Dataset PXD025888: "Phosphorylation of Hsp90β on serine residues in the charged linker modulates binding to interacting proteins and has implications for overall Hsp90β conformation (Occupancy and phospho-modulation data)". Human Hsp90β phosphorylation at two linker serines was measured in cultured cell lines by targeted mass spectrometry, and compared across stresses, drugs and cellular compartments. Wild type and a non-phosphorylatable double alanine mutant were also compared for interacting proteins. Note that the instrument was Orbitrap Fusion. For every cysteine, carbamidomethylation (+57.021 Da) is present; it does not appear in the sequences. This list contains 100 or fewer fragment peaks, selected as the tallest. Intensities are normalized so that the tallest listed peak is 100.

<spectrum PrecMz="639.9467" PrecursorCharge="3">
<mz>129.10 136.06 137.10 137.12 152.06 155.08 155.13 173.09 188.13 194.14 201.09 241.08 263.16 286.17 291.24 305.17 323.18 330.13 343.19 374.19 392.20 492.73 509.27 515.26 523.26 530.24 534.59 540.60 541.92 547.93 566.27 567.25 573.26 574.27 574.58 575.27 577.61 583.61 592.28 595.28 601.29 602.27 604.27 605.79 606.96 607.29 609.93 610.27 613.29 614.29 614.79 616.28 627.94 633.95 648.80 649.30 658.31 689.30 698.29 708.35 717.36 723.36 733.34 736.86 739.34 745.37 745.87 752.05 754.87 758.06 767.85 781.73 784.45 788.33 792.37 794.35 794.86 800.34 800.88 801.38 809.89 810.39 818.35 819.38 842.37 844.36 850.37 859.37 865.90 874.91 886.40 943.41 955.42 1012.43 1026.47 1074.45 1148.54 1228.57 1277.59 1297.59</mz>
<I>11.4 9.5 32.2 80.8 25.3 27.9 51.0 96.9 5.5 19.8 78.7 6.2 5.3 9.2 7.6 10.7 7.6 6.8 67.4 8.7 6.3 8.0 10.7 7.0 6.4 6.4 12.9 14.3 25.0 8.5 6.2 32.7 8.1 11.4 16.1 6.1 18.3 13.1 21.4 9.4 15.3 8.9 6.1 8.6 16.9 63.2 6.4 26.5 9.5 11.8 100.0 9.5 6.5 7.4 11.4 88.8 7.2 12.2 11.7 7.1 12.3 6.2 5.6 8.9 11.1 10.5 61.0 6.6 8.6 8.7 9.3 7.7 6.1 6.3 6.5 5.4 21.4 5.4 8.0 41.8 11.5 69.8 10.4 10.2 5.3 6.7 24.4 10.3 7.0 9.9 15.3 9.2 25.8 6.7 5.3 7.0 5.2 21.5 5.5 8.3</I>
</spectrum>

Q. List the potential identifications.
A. AEEGK[+8.0142]S[+79.9663]PFR[+10.0083]ESSGDGMK[+8.0142]
Match confidence: high

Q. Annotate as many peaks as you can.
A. 614.79 y11++, 173.09 a2, 649.30 y12-H3PO4++, 137.12 y1-H2O, 201.09 b2, 810.39 y15-H3PO4++, 343.19 y3, 607.29 parent-H3PO4+++, 745.87 y14-H3PO4++, 155.13 y1, 850.37 y15-H2O++, 1228.57 y11, 592.28 b6-H3PO4, 794.86 y14++, 194.14 int(GK[+8.0142]), 717.36 y13-H3PO4++, 689.30 y7, 698.29 y12++, 739.34 b14-H3PO4++, 305.17 int(EGK[+8.0142]-H2O), 818.35 y8, 859.37 y15++, 874.91 y16-H3PO4++, 616.28 y16+++, 767.85 b15-H3PO4++, 286.17 y2, 602.27 y6, 605.79 y11-H2O++, 1297.59 y12-H3PO4, 573.26 y15+++, 492.73 y9++, 323.18 int(EGK[+8.0142]), 633.95 parent-H2O+++, 330.13 b3, 523.26 b5, 530.24 y14+++, 788.33 b14++, 566.27 y10++, 800.34 y8-H2O